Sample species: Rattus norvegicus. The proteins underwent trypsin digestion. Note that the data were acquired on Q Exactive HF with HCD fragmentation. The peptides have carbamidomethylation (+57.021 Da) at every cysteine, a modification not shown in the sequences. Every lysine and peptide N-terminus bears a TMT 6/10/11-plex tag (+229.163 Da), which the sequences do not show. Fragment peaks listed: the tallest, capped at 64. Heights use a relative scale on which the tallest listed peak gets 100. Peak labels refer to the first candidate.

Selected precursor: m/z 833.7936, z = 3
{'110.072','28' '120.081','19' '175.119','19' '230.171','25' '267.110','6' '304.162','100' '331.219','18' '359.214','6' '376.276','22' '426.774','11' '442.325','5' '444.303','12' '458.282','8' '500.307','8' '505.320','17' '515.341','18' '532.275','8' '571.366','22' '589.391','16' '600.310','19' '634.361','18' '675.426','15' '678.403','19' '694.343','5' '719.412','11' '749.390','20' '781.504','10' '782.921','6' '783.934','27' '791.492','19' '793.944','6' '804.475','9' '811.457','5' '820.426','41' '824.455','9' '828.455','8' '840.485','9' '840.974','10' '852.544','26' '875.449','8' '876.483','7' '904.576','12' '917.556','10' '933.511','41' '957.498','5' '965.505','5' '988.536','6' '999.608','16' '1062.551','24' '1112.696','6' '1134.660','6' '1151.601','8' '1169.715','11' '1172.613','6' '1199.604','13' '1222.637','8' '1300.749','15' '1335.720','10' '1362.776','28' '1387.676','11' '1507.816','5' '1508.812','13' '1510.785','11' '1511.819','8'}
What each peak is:
376.276 y1 +K
505.320 y2 +E
634.361 y3 +E
749.390 y4 +D
820.426 y5 +A
933.511 y6 +I
1062.551 y7 +E
1199.604 y8 +H
600.310 y8^2
1387.676 y10 +GM
694.343 y10^2
359.214 b1 +E
458.282 b2 +V
571.366 b3 +L
781.504 b5 +PL
852.544 b6 +A
999.608 b7 +F
1112.696 b8 +L
1169.715 b9 +G
1300.749 b10 +M
719.412 b11^2 +H
783.934 b12^2 +E
331.219 a1
267.110 int(HE)
110.072 imm(H)
120.081 imm(F)
230.171 whole tag
Plausible peptides:
- EVLPLAFLGMHEIADEEK, probability 0.99
Monoisotopic mass: 2498.3496 Da
Backbone bonds with an ion: 16 of 17
From protein: Ecm29 proteasome adaptor and scaffold (Ecpas, A0A8I6A123)
Residues: 1519-1536
Species: Rattus norvegicus